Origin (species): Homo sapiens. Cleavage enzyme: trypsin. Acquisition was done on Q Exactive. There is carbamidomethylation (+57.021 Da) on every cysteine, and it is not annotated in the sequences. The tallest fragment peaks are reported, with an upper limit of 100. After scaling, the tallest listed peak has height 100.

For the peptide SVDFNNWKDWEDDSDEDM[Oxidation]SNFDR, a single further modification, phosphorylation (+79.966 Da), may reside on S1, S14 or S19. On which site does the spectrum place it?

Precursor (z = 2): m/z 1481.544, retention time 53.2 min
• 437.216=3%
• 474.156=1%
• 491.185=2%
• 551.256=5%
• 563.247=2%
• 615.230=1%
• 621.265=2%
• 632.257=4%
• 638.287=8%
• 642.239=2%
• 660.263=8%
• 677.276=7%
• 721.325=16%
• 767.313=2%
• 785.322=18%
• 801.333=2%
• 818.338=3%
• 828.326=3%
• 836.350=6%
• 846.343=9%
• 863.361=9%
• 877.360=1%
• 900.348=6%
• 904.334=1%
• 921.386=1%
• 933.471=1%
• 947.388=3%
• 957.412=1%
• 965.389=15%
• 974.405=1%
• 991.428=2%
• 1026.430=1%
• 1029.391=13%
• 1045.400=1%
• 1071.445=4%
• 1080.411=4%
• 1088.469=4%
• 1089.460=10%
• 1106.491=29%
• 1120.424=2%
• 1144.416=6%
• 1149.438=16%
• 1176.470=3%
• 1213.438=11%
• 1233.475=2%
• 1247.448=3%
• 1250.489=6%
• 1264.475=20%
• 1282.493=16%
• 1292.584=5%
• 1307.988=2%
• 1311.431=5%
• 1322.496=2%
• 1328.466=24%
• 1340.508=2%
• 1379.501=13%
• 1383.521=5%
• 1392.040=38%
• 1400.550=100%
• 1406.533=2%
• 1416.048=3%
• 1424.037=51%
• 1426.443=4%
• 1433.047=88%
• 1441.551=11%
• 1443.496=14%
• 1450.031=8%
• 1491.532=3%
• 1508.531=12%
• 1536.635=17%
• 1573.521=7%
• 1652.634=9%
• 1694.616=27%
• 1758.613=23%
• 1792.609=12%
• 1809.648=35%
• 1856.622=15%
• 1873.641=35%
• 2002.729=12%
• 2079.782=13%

SVDFNNWKDWEDDS[Phospho]DEDM[Oxidation]SNFDR, modified at S14. The site that agrees with y5 at 638.287, y6 at 785.322 and y8 at 1029.391 is S14 and not S19. b9 at 1106.491, b12 at 1536.635 and y14 at 1856.622 can be explained by S14 but not by S1.

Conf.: 0.99
Annotated peaks: y3 at 437.216 | y4 at 551.256 | y5 at 638.287 | y6 at 785.322 | y7 at 900.348 | y8 at 1029.391 | y9 at 1144.416 | y10 at 1311.431 | y11 at 1426.443 | y14 at 1856.622 | b5 at 563.247 | b6 at 677.276 | b7 at 863.361 | b9 at 1106.491 | b10 at 1292.584 | b12 at 1536.635 | y5-NH3 at 621.265 | y6-CH4SO at 721.325 | y6-H2O at 767.313 | y7-CH4SO at 836.350 | y8-CH4SO at 965.389 | y10-H3PO4 at 1213.438 | y11-H3PO4 at 1328.466 | y12-H3PO4 at 1443.496 | y14-H3PO4 at 1758.613 | y15-H3PO4 at 1873.641 | y21-H2O++ at 1379.501 | b6-NH3 at 660.263 | b7-NH3 at 846.343 | b9-H2O at 1088.469 | b9-NH3 at 1089.460 | b17-H3PO4 at 2079.782 | int DFNN at 491.185